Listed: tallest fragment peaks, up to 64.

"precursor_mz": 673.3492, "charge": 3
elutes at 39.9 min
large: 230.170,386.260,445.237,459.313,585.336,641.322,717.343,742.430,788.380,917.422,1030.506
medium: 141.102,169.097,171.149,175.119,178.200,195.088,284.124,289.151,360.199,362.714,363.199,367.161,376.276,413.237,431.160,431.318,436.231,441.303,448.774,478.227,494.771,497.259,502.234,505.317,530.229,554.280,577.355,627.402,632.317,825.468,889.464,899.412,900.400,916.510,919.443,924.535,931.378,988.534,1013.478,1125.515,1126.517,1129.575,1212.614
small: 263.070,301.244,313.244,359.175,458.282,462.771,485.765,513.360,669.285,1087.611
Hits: {"TK[TMT6plex]PADM[Oxidation]VIEAYGHGQR": "99%"}
Elemental formula: C84[13C]4H141N24[15N]O27S
Monoisotopic mass: 2017.0254 Da
Intensity explained: 68%
Backbone bonds with an ion: 12 of 15
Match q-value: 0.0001
From protein: Pyridoxal phosphate homeostasis protein (Plpbp, Q9Z2Y8)
Species: Mus musculus
Assigned peaks:
| m/z | ion |
|---|---|
| 175.119 | y_1 |
| 360.199 | y_3 |
| 497.259 | y_4 |
| 554.280 | y_5 |
| 717.343 | y_6 |
| 359.175 | y_6++ |
| 788.380 | y_7 |
| 917.422 | y_8 |
| 1030.506 | y_9 |
| 1129.575 | y_10 |
| 459.313 | b_2 |
| 627.402 | b_4 |
| 742.430 | b_5 |
| 889.464 | b_6 |
| 445.237 | b_6++ |
| 988.534 | b_7 |
| 494.771 | b_7++ |
| 899.412 | y_8-H2O |
| 900.400 | y_8-NH3 |
| 1013.478 | y_9-NH3 |
| 1212.614 | y_11-CH4SO |
| 441.303 | b_2-H2O |
| 362.714 | b_5-H2O++ |
| 825.468 | b_6-CH4SO |
| 436.231 | b_6-H2O++ |
| 924.535 | b_7-CH4SO |
| 485.765 | b_7-H2O++ |
| 431.318 | a_2 |
| 141.102 | PA-CO internal |
| 169.097 | PA internal |
| 195.088 | GH internal |
| 263.070 | DM[Oxidation] internal |
| 284.124 | PAD internal |
| 413.237 | VIEA internal |
| 431.160 | PADM[Oxidation] internal |
| 530.229 | PADM[Oxidation]V internal |
| 230.170 | cleaved tag |

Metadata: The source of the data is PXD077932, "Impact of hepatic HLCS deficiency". The sample is from Mus musculus. Experimental condition: run type: fraction series; material: liver; genotype: Hlcs floxed; time: 24 h fasted; tmt mix: eGFP-injected control and iCre-injected Hlcs liver knockout; fraction: 19. Proteolysis: trypsin. MS/MS on Orbitrap Fusion Lumos, fragmentation by HCD.